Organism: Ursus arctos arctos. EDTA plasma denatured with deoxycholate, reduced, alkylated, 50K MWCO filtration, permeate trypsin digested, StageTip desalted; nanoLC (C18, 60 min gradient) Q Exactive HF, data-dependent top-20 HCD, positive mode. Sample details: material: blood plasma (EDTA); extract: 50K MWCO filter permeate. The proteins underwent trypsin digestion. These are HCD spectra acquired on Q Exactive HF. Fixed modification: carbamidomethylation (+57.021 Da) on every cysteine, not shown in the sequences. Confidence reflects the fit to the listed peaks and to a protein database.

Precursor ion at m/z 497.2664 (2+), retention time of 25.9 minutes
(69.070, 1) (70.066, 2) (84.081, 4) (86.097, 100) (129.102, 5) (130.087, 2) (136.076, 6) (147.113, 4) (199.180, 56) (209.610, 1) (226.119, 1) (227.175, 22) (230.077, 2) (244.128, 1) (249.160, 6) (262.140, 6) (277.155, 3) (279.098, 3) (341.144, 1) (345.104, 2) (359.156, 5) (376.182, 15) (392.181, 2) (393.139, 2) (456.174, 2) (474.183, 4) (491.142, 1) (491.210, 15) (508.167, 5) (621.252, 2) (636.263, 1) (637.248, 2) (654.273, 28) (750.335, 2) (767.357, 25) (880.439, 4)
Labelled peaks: [(147.113, "y1"), (262.140, "y2"), (376.182, "y3"), (491.210, "y4"), (654.273, "y5"), (767.357, "y6"), (880.439, "y7"), (227.175, "b2"), (129.102, "y1-H2O"), (130.087, "y1-NH3"), (244.128, "y2-H2O"), (359.156, "y3-NH3"), (474.183, "y4-NH3"), (636.263, "y5-H2O"), (637.248, "y5-NH3"), (750.335, "y6-NH3"), (199.180, "a2"), (230.077, "int DN"), (249.160, "int IY-CO"), (277.155, "int IY"), (279.098, "int YD"), (345.104, "int DND"), (392.181, "int IYD"), (393.139, "int YDN"), (508.167, "int YDND"), (84.081, "imm(K-NH3)"), (86.097, "imm(L/I)"), (136.076, "imm(Y)")]
Peptide candidates:
1) LLIYDNDK [confident]
Modified residues: none
Formula: C45H72N10O15
Error: +0.4 ppm
Explained intensity: 97%
Cleavages seen: 7 of 7
Neutral mass: 992.518 Da